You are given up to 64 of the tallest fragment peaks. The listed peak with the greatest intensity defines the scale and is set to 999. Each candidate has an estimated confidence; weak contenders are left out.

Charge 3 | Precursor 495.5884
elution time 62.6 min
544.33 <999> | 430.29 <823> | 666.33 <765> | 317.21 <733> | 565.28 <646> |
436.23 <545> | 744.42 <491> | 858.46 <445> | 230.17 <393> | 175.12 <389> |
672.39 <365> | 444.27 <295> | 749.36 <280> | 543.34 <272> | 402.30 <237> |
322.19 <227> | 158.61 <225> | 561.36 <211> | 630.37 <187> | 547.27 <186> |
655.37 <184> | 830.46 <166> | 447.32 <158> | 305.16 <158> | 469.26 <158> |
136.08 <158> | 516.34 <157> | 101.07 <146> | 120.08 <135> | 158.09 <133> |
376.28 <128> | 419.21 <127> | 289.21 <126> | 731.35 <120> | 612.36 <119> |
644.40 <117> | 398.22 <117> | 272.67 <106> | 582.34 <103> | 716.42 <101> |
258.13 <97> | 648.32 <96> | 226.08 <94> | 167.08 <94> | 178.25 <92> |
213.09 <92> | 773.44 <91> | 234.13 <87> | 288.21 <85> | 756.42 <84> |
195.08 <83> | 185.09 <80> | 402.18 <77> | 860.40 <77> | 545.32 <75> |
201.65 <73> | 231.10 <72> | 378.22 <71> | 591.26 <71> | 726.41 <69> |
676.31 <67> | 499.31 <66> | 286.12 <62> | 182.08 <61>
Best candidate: [+229.1629]-SLNQM[+15.9949]TENFR, probability 99%
Mods: a TMT 6/10/11-plex tag on the N-terminus and oxidation on M5
Calculated mass: 1483.7292 Da
Precursor mass error: +9.5 ppm
Bond coverage: 9 of 9
Source protein: Methyl-accepting chemotaxis sensory transducer (Dhaf_4362, B8FVG5)
Protein positions: 126-135
Measured neutral mass: 1483.743 Da
Order taken from the database: none
Annotation: 544.33 -> b(3) | 430.29 -> b(2) | 666.33 -> y(5) | 317.21 -> b(1) | 565.28 -> y(4) | 436.23 -> y(3) | 230.17 -> whole tag | 175.12 -> y(1) | 672.39 -> b(4) | 749.36 -> y(6)-CH4SO | 402.30 -> a(2) | 322.19 -> y(2) | 547.27 -> y(4)-H2O | 655.37 -> b(4)-NH3 | 305.16 -> y(2)-NH3 | 516.34 -> a(3) | 101.07 -> imm(Q) | 120.08 -> imm(F) | 158.09 -> y(1)-NH3 | 419.21 -> y(3)-NH3 | 289.21 -> a(1) | 644.40 -> a(4) | 648.32 -> y(5)-H2O | 213.09 -> int(TE-H2O) | 231.10 -> int(TE)

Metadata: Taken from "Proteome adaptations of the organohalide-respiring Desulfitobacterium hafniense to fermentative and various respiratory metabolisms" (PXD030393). In terms of species, the sample is from Desulfitobacterium hafniense DCB-2. Conditions of this sample: strain: DCB-2; material: cells; extract: OFF-Gel peptide fraction; fraction: 06. Cleavage enzyme: trypsin. Data were collected with HCD fragmentation on Orbitrap Fusion Lumos.